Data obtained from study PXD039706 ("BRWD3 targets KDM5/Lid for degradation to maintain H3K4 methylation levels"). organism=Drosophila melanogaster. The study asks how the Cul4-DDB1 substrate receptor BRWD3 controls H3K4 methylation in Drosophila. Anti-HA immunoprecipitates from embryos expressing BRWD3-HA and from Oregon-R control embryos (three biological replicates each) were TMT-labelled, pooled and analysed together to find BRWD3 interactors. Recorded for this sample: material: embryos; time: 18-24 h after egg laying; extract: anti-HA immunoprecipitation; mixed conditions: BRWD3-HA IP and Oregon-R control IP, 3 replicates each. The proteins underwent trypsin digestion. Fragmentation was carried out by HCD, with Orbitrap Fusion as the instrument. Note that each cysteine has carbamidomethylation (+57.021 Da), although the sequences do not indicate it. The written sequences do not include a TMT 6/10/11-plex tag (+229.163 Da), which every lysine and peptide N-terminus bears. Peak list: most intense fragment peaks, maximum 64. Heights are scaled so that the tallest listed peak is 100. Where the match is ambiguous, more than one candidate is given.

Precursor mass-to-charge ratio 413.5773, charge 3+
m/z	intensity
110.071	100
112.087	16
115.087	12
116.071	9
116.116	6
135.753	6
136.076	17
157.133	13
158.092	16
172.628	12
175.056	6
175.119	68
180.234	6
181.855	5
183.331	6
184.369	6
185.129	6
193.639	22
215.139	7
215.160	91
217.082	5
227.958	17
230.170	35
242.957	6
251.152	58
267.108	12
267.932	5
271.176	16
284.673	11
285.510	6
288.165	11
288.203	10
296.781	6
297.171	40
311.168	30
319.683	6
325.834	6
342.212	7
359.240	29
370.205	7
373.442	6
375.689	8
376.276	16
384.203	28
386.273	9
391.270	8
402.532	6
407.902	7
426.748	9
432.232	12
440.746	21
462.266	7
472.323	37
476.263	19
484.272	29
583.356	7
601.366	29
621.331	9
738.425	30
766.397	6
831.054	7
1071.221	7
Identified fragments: y1 = 175.119; y2 = 288.203; y3 = 359.240; y4 = 472.323; y5 = 601.366; y6 = 738.425; b1 = 386.273; b1 2+ = 193.639; b2 2+ = 251.152; b3 2+ = 319.683; b4 2+ = 384.203; b5 2+ = 440.746; b6 2+ = 476.263; y1-NH3 = 158.092; y2-NH3 = 271.176; y3-NH3 = 342.212; y5-H2O = 583.356; b2-NH3 = 484.272; b3-NH3 = 621.331; b3-NH3 2+ = 311.168; b4-NH3 2+ = 375.689; b5-NH3 2+ = 432.232; p-NH3 3+ = 407.902; internal LA-CO = 157.133; internal LA = 185.129; internal HE = 267.108; immonium H = 110.071; immonium R-NH3 = 112.087; whole tag = 230.170
Likeliest peptide: RDHELALR, probability 0.99
Modifications: only the fixed ones
Calculated mass: 1237.7094 Da
Precursor error: +0.5 ppm
Source protein: Myosin heavy chain 95F (jar, Q01989)
Location: 1007-1014
Species: Drosophila melanogaster
Measured neutral mass: 1237.710 Da